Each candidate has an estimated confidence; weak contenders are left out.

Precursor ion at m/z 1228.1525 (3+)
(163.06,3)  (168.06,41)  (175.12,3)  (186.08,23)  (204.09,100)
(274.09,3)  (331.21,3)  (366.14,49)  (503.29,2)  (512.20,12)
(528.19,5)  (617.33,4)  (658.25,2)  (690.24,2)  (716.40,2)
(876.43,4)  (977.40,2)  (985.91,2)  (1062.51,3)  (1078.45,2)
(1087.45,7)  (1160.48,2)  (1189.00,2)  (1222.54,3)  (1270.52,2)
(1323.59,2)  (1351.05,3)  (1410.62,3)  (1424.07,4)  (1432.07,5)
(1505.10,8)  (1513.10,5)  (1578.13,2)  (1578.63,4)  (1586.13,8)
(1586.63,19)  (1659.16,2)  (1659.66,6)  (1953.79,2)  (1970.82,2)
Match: no peptide assigned

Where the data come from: Digestion: trypsin. The data were collected using HCD fragmentation.